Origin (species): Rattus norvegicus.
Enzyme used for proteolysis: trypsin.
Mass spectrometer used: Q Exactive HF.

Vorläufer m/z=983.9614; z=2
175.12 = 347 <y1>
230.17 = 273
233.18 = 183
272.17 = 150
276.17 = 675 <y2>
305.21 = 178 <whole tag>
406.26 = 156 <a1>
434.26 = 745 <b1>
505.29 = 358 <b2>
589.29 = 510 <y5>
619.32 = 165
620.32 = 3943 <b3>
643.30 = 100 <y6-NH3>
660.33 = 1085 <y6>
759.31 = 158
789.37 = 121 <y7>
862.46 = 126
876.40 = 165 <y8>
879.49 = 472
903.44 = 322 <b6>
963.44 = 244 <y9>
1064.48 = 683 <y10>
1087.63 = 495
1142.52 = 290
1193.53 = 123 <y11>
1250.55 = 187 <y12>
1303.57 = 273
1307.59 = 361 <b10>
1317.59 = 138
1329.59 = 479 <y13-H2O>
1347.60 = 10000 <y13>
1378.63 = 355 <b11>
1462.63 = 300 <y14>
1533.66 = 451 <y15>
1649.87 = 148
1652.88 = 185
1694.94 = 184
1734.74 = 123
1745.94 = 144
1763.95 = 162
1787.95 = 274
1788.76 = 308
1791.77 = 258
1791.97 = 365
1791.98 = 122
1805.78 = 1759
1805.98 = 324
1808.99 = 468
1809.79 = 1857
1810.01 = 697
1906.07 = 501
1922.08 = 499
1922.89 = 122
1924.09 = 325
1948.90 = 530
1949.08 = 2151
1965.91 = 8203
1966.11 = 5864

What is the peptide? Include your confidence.
* (tmtpro)-EADPGETSSEAPSETR | secure, 99%